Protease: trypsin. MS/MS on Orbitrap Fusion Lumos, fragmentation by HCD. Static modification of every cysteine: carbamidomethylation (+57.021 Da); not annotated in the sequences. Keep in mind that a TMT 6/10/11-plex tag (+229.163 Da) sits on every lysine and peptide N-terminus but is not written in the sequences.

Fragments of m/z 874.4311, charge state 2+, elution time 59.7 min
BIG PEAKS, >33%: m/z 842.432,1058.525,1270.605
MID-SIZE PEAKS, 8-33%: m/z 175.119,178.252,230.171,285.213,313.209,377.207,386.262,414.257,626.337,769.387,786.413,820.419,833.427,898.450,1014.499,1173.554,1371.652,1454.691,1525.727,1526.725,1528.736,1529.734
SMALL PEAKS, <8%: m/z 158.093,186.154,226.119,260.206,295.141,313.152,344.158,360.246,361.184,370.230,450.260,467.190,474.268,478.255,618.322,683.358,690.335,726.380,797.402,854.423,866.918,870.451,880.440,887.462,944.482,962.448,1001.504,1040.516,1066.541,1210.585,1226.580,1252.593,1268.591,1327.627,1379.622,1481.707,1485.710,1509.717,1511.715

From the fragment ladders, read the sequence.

With a charge of 2+, the precursor at m/z 874.4311 amounts to 1746.848 Da as a neutral molecule.

y series from the C-terminal end, starting value H2O + H+ (19.018):
y1 175.119: +156.101 = R
y 361.184: +186.065 = a mass that would fit W, or A + D, or E + G
y 474.268: +113.084 = L/I
y 618.322: +144.054 = a mass that would fit G + S
y 786.413: +168.091 = a mass that would fit A + P
y 887.462: +101.049 = T
y 944.482: +57.020 = G
y 1001.504: +57.022 = G
y 1058.525: +57.021 = G
y 1173.554: +115.029 = D
y 1270.605: +97.051 = P
y 1371.652: +101.047 = T
Difference between MH+ and the last y ion: 376.20 = M(+15.99) with the terminal +229.16

We read the b series from the N-terminus, starting from a proton (1.007):
b1 377.207: +376.200 = M(+15.99) with the terminal +229.16
b2 478.255: +101.048 = T
b4 690.335: +212.080 = a mass that would fit D + P
b 962.448: +272.113 = a gap, not read here

That gives M[+15.9949]TPDGGGT<gap 168.091><gap 144.054>L<gap 186.065>R; these steps do not settle the rest. L stands for leucine or isoleucine, which have the same mass.

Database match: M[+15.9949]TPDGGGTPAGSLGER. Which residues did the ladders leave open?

168.091 = PA (calculated 168.090)
144.054 = GS (calculated 144.053)
186.065 = GE (calculated 186.064)
The peptide's calculated mass is 1746.841 Da.

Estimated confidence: confident, 99%
Identified fragments: y(1)-NH3 158.093 | y(1) 175.119 | internal PAG 226.119 | cleaved tag 230.171 | internal GGTP 313.152 | y(3)-NH3 344.158 | y(3) 361.184 | b(1) 377.207 | b(2)-CH4SO 414.257 | a(2) 450.260 | y(4) 474.268 | b(2) 478.255 | y(6) 618.322 | b(4)-CH4SO 626.337 | b(5)-CH4SO 683.358 | b(4) 690.335 | y(8)-NH3 769.387 | y(8) 786.413 | b(7)-CH4SO 797.402 | p-CH4SO(2+) 842.432 | y(9) 887.462 | b(8)-CH4SO 898.450 | y(10) 944.482 | b(8) 962.448 | y(11) 1001.504 | y(12)-H2O 1040.516 | y(12) 1058.525 | b(10)-CH4SO 1066.541 | y(13) 1173.554 | y(14)-H2O 1252.593 | y(14) 1270.605 | y(15) 1371.652